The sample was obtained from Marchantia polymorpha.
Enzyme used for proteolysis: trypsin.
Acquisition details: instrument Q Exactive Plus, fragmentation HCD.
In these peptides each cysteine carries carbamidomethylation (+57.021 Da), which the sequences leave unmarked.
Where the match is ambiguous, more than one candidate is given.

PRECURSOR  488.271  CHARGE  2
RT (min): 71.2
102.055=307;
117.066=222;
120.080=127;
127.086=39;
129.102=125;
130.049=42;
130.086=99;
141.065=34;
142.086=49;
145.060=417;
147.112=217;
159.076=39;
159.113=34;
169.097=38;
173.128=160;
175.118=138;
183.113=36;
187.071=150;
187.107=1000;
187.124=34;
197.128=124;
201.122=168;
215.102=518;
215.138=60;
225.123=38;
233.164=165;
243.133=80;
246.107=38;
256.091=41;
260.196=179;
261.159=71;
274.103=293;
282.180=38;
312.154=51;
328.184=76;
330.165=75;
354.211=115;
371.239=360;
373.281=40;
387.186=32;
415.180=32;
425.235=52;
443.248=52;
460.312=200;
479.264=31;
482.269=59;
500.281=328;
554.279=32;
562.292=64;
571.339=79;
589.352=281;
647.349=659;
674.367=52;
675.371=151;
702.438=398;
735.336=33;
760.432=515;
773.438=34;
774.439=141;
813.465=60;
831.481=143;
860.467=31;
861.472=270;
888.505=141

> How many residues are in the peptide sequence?
9 amino acid residues.

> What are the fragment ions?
[(147.112, "y1"), (260.196, "y2"), (373.281, "y3"), (460.312, "y4"), (589.352, "y5"), (702.438, "y6"), (831.481, "y7"), (888.505, "y8"), (145.060, "b2"), (274.103, "b3"), (387.186, "b4"), (129.102, "y1-H2O"), (130.086, "y1-NH3"), (571.339, "y5-H2O"), (813.465, "y7-H2O"), (256.091, "b3-H2O"), (117.066, "a2"), (246.107, "a3"), (479.264, "prec-H2O(2+)"), (312.154, "int. LES-H2O"), (330.165, "int. LES"), (443.248, "int. LESL"), (102.055, "immonium E")]

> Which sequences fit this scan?
SGELESLLK 0.99

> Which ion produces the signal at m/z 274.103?
For m/z 274.103, the assignment is b3: the first 3 residues (SGE), charge 1+.

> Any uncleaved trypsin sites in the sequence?
Zero missed sites.

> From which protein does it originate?
Glutaredoxin domain-containing protein (AXG93_4421s1220, A0A176WHB4), residues 171 to 179 (not unique: other genes encoding it, 1).